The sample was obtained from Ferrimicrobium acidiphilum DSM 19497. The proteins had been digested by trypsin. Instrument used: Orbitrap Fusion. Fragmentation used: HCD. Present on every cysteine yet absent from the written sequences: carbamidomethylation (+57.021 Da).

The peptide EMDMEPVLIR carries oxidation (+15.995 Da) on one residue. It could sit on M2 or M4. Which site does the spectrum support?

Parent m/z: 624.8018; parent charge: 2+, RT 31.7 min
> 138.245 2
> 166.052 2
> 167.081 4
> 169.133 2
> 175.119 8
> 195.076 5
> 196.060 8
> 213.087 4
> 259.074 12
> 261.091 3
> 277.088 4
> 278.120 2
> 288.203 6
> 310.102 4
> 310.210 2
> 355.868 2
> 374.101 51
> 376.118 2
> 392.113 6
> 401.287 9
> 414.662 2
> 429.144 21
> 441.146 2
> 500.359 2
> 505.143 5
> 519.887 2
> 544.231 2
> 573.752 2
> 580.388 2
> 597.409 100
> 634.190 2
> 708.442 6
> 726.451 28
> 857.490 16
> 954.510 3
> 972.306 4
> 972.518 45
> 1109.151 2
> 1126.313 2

The ions b3+ at 392.113, y7+ at 857.490 and y8+ at 972.518 fit M2 and not M4. The site turns out to be M2: EM[Oxidation]DMEPVLIR.

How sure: confident, 99%
Labelled peaks:
y1+ 175.119
y2+ 288.203
y3+ 401.287
y4+ 500.359
y5+ 597.409
y6+ 726.451
y7+ 857.490
y8+ 972.518
b2+ 277.088
b3+ 392.113
y6-H2O+ 708.442
y8-H2O+ 954.510
b2-CH4SO+ 213.087
b2-H2O+ 259.074
b3-H2O+ 374.101
b4-H2O+ 505.143
b5-H2O+ 634.190
int ME 261.091
int DME 376.118